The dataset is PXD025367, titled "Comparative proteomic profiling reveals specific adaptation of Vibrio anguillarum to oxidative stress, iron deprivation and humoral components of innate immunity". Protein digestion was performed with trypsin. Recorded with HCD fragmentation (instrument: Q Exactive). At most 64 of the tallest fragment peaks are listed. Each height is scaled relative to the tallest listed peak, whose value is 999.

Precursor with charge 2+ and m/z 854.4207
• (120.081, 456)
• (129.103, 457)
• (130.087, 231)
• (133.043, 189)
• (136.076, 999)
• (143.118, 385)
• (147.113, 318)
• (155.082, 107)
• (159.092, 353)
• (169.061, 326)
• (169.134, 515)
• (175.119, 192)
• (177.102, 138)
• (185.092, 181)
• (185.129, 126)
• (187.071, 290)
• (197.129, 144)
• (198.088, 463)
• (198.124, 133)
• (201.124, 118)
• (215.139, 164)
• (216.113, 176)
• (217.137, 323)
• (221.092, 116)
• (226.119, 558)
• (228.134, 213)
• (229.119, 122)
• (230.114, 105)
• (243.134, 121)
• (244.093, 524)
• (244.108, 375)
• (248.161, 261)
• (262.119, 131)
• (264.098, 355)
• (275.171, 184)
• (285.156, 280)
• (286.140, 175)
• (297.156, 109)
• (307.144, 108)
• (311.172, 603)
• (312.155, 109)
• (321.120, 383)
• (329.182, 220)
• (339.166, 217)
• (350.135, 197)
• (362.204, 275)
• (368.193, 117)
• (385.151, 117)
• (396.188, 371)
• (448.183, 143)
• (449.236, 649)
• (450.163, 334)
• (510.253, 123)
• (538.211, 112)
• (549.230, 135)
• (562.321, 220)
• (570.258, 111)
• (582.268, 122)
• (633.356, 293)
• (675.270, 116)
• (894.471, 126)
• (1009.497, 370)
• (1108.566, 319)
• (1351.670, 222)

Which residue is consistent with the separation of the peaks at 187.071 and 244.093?
gap=57.022; residue=glycine (G); residue mass=57.021

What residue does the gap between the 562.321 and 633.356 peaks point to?
Gap: 71.035 | Match: alanine (A) | Residue mass: 71.037

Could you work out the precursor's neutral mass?
1706.827 Da, where the mass equals 2 times (m/z − 1.00728).

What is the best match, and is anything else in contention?
* EGGIGWVDNFAISSGAK [0.99]

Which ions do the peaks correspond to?
immonium F at 120.081 | y(1)-H2O at 129.103 | y(1)-NH3 at 130.087 | y(1) at 147.113 | immonium W at 159.092 | b(2)-H2O at 169.061 | b(2) at 187.071 | y(2)-NH3 at 201.124 | internal GGI at 228.134 | b(3) at 244.093 | y(3) at 275.171 | internal GGIG at 285.156 | b(4)-H2O at 339.166 | y(4) at 362.204 | b(5)-H2O at 396.188 | internal DNFA at 448.183 | y(5) at 449.236 | y(6) at 562.321 | b(6)-H2O at 582.268 | y(7) at 633.356 | y(9) at 894.471 | y(10) at 1009.497 | y(11) at 1108.566 | y(13) at 1351.670

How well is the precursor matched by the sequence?
The expected m/z is 854.4205, making the error +0.3 ppm.

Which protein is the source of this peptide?
Putrescine-binding periplasmic protein (ERJ77_00290, A0AAW4B520), residues 250 to 266 (other genes whose proteins hold it: 3).

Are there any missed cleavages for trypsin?
It has none.

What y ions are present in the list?
y1, y3, y4, y5, y6, y7, y9, y10, y11 and y13.